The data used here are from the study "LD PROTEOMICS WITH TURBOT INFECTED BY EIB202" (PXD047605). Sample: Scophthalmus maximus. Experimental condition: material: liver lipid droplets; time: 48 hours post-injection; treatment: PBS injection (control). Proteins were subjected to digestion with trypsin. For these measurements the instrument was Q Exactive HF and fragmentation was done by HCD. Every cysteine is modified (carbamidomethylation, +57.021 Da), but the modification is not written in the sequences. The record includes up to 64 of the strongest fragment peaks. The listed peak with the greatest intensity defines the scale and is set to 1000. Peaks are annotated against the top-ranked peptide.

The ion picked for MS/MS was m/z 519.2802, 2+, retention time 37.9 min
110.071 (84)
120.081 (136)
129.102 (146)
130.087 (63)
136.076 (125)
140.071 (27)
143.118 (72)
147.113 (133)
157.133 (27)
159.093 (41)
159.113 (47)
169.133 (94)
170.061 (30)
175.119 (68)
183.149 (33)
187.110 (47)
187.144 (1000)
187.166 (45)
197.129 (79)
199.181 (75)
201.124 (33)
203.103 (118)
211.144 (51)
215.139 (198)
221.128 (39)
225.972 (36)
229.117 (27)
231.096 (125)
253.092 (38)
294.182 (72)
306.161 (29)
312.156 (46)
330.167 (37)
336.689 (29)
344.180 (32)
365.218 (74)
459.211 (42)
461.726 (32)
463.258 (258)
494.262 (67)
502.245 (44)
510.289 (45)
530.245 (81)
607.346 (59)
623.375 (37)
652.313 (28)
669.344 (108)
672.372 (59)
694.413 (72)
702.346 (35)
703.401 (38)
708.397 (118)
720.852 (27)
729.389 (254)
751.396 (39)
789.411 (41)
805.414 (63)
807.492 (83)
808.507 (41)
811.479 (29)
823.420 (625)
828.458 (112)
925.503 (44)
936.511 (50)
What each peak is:
a2 187.144
y7 823.420
b2 215.139
y1-H2O 129.102
immonium F 120.081
y1 147.113
y6 708.397
b2-H2O 197.129
y3 365.218
y2 294.182
y4 494.262
y7-H2O 805.414
y1-NH3 130.087
y5 607.346
y8 936.511
b3-H2O 312.156
DTLE internal 459.211
b3 330.167
LD-CO internal 201.124
TLE internal 344.180
LD internal 229.117
Sequence: TLDTLEAFK (confidence 99%)
Mods: none
Formula: C47H76N10O16
Precursor error: +1.7 ppm
Bonds covered: 8 of 8
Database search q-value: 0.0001
Source protein: 2',3'-cyclic-nucleotide 3'-phosphodiesterase (cnp, A0A8D3A4N8)
Location: 557-565
Observed mass: 1036.546 Da
Order taken from the database: none